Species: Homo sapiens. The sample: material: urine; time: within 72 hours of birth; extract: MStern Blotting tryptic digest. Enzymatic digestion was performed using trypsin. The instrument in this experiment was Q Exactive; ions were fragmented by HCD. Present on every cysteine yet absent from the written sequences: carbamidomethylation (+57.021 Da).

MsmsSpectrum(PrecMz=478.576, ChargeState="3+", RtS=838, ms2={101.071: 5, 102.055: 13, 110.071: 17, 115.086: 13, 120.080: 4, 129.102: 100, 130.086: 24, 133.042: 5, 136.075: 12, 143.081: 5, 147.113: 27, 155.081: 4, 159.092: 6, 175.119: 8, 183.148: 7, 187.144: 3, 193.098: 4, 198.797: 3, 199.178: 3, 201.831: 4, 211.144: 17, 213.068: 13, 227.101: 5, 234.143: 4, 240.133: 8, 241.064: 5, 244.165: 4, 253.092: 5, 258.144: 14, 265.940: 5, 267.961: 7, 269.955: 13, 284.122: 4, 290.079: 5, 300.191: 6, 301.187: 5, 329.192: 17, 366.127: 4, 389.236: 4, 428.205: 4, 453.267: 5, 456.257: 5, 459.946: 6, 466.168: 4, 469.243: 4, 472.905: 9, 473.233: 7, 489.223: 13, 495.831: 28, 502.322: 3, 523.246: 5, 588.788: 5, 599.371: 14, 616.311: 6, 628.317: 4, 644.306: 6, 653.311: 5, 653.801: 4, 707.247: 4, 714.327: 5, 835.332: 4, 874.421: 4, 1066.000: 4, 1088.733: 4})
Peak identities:
147.11  y1 +K
389.24  y3 +LE
502.32  y4 +L
599.37  y5 +P
300.19  y5 2+
588.79  y9 2+
653.31  y10 2+ +E
258.14  b2 +KE
707.25  b5 +CCE
835.33  b6 +K
523.25  b8 2+ +PL
644.31  b10 2+ +LE
129.10  y1-H2O
130.09  y1-NH3
240.13  b2-H2O
472.91  parent-NH3 3+
453.27  PLLE internal
102.06  immonium E
133.04  immonium C(cam)
Peptide: KECCEKPLLEK 0.99
PTMs: only the fixed ones; Elemental formula: C60H104N16O20S2; Cleavages seen: 7 of 10; Observed mass: 1432.706 Da; Peptide ends: one end was not made by the enzyme